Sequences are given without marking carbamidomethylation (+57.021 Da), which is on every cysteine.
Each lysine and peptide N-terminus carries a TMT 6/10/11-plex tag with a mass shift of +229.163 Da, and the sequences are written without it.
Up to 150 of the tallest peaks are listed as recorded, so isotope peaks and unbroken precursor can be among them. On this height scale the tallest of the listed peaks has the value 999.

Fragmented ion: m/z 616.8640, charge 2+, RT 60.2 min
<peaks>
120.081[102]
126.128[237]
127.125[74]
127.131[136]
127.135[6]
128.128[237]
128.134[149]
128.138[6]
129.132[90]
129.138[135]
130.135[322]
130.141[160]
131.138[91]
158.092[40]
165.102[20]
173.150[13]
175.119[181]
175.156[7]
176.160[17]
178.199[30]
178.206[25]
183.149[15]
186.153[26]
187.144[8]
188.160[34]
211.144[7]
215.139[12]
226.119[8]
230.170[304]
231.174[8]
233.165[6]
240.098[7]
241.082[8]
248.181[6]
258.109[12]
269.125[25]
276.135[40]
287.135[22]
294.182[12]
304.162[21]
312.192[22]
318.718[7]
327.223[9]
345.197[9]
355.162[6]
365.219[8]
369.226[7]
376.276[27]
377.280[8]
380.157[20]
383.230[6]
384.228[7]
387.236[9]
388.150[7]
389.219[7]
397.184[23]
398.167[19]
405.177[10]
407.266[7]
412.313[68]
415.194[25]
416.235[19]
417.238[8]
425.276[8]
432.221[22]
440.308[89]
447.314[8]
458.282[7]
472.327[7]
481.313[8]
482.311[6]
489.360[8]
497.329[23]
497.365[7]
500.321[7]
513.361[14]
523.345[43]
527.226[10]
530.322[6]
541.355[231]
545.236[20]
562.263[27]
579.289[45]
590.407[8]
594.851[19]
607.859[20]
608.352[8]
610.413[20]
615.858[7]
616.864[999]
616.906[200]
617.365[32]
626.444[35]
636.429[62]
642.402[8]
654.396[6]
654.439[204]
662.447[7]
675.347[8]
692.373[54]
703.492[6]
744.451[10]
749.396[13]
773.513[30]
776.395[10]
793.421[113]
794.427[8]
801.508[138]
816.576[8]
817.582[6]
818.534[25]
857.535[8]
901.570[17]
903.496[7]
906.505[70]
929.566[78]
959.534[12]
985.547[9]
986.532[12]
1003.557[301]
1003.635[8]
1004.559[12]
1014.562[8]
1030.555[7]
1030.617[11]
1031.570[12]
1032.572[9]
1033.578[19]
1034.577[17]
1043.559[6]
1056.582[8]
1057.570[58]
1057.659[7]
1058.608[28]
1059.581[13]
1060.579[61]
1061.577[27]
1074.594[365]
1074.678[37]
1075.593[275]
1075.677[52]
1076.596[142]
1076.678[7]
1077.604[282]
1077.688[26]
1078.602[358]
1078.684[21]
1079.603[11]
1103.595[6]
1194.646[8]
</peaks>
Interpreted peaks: 175.119 is y1 | 304.162 is y2 | 432.221 is y3 | 579.289 is y4 | 692.373 is y5 | 793.421 is y6 | 906.505 is y7 | 327.223 is b1 | 440.308 is b2 | 541.355 is b3 | 654.439 is b4 | 801.508 is b5 | 929.566 is b6 | 1058.608 is b7 | 158.092 is y1-NH3 | 287.135 is y2-NH3 | 415.194 is y3-NH3 | 562.263 is y4-NH3 | 675.347 is y5-NH3 | 776.395 is y6-NH3 | 523.345 is b3-H2O | 636.429 is b4-H2O | 412.313 is a2 | 513.361 is a3 | 626.444 is a4 | 773.513 is a5 | 901.570 is a6 | 1030.617 is a7 | 607.859 is precursor-H2O++ | 608.352 is precursor-NH3++ | 616.864 is precursor++ | 389.219 is int IFQ | 405.177 is int FQE | 120.081 is imm F | 230.170 is tag ion | 126.128 is tag reporter | 127.125 is tag reporter | 127.131 is tag reporter | 127.135 is tag reporter | 128.128 is tag reporter | 128.134 is tag reporter | 128.138 is tag reporter | 129.132 is tag reporter | 129.138 is tag reporter | 130.135 is tag reporter | 130.141 is tag reporter | 131.138 is tag reporter | 231.174 is tag ion iso1 | 617.365 is precursor++ iso1 | 794.427 is y6 iso1
Proposed peptide: PITIFQER
Match probability: 99%
PTMs: only the fixed ones | Intensity explained: 60% | Cleavages seen: 7 of 7 | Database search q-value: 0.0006 | Neutral mass: 1231.713 Da

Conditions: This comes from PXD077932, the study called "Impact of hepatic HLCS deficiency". Taxon: Mus musculus. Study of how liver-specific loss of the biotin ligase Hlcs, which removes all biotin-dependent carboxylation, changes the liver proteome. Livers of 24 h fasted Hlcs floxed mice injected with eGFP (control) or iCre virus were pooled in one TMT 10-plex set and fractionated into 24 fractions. Sample details: run type: fraction series; material: liver; genotype: Hlcs floxed; time: 24 h fasted; tmt mix: eGFP-injected control and iCre-injected Hlcs liver knockout; fraction: 10. The proteins underwent trypsin digestion. Spectra were recorded on Orbitrap Fusion Lumos using HCD fragmentation.